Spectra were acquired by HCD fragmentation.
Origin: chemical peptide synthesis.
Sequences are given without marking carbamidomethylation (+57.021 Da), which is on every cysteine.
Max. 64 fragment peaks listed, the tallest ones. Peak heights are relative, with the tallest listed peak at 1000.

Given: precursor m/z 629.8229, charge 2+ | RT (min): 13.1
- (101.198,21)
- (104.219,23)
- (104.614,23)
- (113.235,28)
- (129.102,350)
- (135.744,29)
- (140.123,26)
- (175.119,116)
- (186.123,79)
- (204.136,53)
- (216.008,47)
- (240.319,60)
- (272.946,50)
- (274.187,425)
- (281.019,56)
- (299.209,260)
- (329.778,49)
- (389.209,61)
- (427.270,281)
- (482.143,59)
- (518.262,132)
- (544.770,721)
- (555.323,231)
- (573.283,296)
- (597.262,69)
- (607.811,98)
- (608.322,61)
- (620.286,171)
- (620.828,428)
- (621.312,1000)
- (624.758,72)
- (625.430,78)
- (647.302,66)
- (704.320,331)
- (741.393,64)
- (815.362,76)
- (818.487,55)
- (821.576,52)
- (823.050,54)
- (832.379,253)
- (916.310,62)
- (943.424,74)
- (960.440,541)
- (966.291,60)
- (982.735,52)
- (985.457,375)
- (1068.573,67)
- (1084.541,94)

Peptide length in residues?
11 amino acid residues.

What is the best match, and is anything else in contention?
LGKQQGEEDVR
Confidence: 0.99

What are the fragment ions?
y1 = 175.119 | internal GK = 186.123 | y2 = 274.187 | b3 = 299.209 | y3 = 389.209 | b4 = 427.270 | y4 = 518.262 | y9^2 = 544.770 | b5 = 555.323 | y10^2 = 573.283 | parent-18^2 = 620.828 | parent-17^2 = 621.312 | y5 = 647.302 | y6 = 704.320 | b7 = 741.393 | y7-17 = 815.362 | y7 = 832.379 | y8-17 = 943.424 | y8 = 960.440 | b9 = 985.457 | b10 = 1084.541

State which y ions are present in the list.
y1, y2, y3, y4, y5, y6, y7, y8, y9 and y10.

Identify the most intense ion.
The ion at m/z 621.312 is parent-17^2, corresponding to the whole peptide after loss of ammonia.

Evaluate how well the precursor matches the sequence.
Calc. m/z 629.8229, error -0.1 ppm.